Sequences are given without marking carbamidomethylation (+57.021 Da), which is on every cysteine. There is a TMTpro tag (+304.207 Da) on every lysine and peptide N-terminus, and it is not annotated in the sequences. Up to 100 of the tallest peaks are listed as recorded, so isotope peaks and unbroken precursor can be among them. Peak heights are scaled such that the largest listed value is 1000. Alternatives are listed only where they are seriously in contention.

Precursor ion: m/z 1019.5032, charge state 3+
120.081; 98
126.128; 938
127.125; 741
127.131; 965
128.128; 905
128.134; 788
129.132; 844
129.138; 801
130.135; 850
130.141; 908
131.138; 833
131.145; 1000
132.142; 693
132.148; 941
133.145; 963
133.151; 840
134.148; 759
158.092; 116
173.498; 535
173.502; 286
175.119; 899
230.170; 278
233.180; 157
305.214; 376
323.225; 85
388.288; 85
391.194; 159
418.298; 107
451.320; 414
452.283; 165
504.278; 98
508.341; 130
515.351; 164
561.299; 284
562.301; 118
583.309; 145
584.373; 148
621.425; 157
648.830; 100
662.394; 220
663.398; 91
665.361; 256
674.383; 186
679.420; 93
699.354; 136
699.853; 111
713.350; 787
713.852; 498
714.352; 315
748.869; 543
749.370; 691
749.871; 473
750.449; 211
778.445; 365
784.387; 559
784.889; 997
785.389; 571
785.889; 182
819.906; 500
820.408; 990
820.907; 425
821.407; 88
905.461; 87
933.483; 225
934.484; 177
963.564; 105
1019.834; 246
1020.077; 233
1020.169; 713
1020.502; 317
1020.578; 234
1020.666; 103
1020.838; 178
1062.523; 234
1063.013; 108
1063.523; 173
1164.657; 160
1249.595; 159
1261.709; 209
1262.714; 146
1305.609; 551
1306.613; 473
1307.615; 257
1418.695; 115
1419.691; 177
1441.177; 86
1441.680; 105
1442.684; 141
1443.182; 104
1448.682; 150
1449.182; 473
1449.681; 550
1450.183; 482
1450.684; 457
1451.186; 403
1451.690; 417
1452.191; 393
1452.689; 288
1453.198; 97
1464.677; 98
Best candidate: FARPCTQMEAAAIGGEECVLGLTDR, 99%
Modified residues: only the fixed ones
Elemental formula: C122[13C]7H211N35[15N]2O42S3
Matched intensity: 67%
Cleavages seen: 16 of 24
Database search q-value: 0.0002
Identified fragments: 120.081: imm F, 126.128: tag reporter, 127.125: tag reporter, 127.131: tag reporter, 128.128: tag reporter, 128.134: tag reporter, 129.132: tag reporter, 129.138: tag reporter, 130.135: tag reporter, 130.141: tag reporter, 131.138: tag reporter, 131.145: tag reporter, 132.142: tag reporter, 132.148: tag reporter, 133.145: tag reporter, 133.151: tag reporter, 134.148: tag reporter, 158.092: y1-NH3+, 175.119: y1+, 305.214: cleaved tag, 391.194: y3+, 452.283: b1+, 504.278: y4+, 561.299: y5+, 562.301: y5+ 13C, 583.309: b7++, 648.830: b8++, 662.394: b3-NH3+, 663.398: b3-NH3+ 13C, 674.383: y6+, 679.420: b3+, 713.350: b9++, 713.852: b9++ 13C, 714.352: b9++ 13C2, 748.869: b10++, 749.370: b10++ 13C, 749.871: b10++ 13C2, 784.387: b11++, 784.889: b11++ 13C, 785.389: b11++ 13C2, 785.889: b11++ 13C3, 819.906: b12++, 933.483: y8+, 934.484: y8+ 13C, 1062.523: y9+, 1063.523: y9+ 13C, 1305.609: y12+, 1306.613: y12+ 13C, 1307.615: y12+ 13C2, 1418.695: y13+, 1419.691: y13+ 13C

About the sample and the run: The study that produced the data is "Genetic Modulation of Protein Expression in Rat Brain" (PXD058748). The material is from Rattus norvegicus. Conditions of this sample: material: whole brain. The enzyme used for digestion was trypsin. Note that the data were acquired on Orbitrap Fusion with HCD fragmentation.